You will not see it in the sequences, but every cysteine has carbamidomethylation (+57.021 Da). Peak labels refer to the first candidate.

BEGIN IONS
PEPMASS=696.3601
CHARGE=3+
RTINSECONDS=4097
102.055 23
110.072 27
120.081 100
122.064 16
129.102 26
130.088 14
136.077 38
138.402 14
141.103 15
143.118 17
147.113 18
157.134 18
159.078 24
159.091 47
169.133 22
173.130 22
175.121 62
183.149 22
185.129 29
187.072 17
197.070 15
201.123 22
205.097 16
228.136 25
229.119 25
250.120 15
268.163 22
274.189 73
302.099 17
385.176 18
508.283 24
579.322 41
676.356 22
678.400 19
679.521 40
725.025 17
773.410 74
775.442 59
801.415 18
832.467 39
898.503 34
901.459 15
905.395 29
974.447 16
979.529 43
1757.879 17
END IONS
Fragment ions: y1 = 175.121 | y2 = 274.189 | y6 = 676.356 | y7 = 773.410 | y8 = 901.459 | b9 = 974.447 | a2 = 143.118 | Imm-F = 120.081
Peptide: LGIDPFDDTLVQPSSIDVR, probable, 90%
Modified residues: none
Formula: C92H147N23O32
Error: +0.1 ppm
Matched intensity: 29%
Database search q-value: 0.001
Organism: Mycobacterium tuberculosis

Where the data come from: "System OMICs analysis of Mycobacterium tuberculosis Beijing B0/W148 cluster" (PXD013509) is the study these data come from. Species of origin: Mycobacterium tuberculosis. Cells grown statically in Middlebrook 7H9 with OADC, bead-beating lysis, SDS/DTT, 1D SDS-PAGE, in-gel trypsin digestion (fractionated or total load), C18 cleanup; nano-LC C18 with Q Exactive HF, data-dependent top-25 HCD. Sample details: material: cells; medium: Middlebrook 7H9 with OADC; extract: whole-cell lysate, in-gel trypsin digest. Peptides were generated by digestion with trypsin.